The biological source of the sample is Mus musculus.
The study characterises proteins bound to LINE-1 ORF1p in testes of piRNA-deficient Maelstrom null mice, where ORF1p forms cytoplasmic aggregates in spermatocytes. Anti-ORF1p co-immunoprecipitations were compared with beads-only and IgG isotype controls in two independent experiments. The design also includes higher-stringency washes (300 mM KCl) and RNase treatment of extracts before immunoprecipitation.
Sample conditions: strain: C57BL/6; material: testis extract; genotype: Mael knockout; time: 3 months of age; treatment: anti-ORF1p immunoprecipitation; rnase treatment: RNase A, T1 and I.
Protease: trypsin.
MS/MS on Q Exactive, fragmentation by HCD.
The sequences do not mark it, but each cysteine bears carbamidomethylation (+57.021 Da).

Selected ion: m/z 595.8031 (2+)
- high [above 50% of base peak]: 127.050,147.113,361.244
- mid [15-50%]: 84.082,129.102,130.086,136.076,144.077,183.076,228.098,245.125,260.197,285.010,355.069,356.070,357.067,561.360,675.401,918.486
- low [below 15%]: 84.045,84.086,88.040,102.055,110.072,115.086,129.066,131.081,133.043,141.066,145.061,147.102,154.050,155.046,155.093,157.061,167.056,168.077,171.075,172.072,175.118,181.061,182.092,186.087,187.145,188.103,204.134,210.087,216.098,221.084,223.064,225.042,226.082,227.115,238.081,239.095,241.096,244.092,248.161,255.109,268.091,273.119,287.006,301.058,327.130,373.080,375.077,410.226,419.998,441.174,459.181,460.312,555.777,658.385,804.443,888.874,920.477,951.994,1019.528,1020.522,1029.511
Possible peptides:
1. ANSNESQLVTK, probability 0.98
Precursor mass error: -1.9 ppm; Order not shown by the fragments: A1-N2, S6-Q7, L8-V9
Matched peaks:
ion	m/z
y1 +K	147.113
y2 +T	248.161
y4 +LV	460.312
y6 +SQ	675.401
y7 +E	804.443
y8 +N	918.486
b2 +AN	186.087
b3 +S	273.119
y1-H2O	129.102
y1-NH3	130.086
b2-H2O	168.077
b3-H2O	255.109
a3	245.125
int(NESQ)	459.181
Imm-E-H2O	84.045
Imm-K-NH3	84.082
Imm-E	102.055